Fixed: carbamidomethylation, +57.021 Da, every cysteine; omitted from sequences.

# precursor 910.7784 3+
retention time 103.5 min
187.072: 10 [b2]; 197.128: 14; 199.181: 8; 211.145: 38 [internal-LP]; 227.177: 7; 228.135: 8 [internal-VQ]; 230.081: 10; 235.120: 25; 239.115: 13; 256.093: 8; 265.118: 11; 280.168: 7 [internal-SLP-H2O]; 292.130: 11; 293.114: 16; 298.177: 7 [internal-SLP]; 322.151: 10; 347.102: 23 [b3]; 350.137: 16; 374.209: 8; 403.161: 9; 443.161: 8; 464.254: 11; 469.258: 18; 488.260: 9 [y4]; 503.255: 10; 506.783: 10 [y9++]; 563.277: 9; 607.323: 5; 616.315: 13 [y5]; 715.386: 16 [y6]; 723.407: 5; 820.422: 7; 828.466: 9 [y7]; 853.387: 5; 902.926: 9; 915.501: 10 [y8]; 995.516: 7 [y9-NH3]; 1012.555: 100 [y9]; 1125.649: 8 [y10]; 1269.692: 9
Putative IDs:
1) DACFTSLM[+15.9949]NTLM[+15.9949]TSLPSLVQQQGR	0.90
Mods: oxidation on M8 and oxidation on M12 | Molecular formula: C113H188N32O40S3 | Theoretical neutral mass: 2729.2823 Da | Error: +11.4 ppm | Matched intensity: 51% | Bonds covered: 9 of 23 | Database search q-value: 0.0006 | Protein: Neurochondrin (NCDN, A0ABI7ZLK5) | Residues whose order the peaks leave open: D1-A2, F4-S14, Q21-R24

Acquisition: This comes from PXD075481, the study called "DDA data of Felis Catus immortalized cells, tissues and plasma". The specimen is from Felis catus. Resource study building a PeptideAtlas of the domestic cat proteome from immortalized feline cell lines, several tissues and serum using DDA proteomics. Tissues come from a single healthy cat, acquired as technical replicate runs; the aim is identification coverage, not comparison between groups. Sample details: material: brain tissue; health: healthy. Proteolysis: trypsin. These are HCD spectra acquired on Q Exactive HF.